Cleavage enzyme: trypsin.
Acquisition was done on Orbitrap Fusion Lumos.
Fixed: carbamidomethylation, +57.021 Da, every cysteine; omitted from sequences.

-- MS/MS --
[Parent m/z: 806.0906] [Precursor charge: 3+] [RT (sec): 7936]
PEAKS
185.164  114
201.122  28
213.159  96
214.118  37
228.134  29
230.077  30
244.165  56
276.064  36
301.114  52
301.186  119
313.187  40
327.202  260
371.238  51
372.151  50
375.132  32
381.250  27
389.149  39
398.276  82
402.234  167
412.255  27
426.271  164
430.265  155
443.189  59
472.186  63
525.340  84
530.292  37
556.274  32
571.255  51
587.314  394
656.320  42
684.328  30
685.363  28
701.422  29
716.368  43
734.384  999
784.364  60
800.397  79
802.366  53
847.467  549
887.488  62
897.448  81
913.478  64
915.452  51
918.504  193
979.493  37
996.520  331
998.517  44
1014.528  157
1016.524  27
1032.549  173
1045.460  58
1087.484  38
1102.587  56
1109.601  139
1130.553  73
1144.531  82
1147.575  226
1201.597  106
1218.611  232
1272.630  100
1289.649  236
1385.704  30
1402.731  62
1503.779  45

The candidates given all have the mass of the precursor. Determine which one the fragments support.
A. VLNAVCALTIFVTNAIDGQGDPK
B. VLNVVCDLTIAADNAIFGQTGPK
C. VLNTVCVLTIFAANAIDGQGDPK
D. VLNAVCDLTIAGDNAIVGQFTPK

Best fit: B

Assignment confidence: 99%
Annotation:
m/z 185.16: a(2)
m/z 213.16: b(2)
m/z 214.12: int NV
m/z 228.13: int LN
m/z 230.08: int DN
m/z 244.17: y(2)
m/z 276.06: int CD
m/z 301.11: int ADN
m/z 301.19: y(3)
m/z 313.19: int NVV
m/z 327.20: b(3)
m/z 372.15: int AADN
m/z 375.13: int VCD
m/z 389.15: int CDL
m/z 398.28: a(4)
m/z 402.23: y(4)
m/z 426.27: b(4)
m/z 525.34: b(5)
m/z 530.29: y(5)
m/z 587.31: y(6)
m/z 685.36: b(6)
m/z 716.37: y(7)-H2O
m/z 734.38: y(7)
m/z 800.40: b(7)
m/z 847.47: y(8)
m/z 913.48: b(8)
m/z 918.50: y(9)
m/z 996.52: b(9)-H2O
m/z 1014.53: b(9)
m/z 1032.55: y(10)
m/z 1109.60: b(10)-H2O
m/z 1130.55: y(11)-NH3
m/z 1147.58: y(11)
m/z 1218.61: y(12)
m/z 1272.63: y(13)-NH3
m/z 1289.65: y(13)
m/z 1385.70: y(14)-NH3
m/z 1402.73: y(14)
m/z 1503.78: y(15)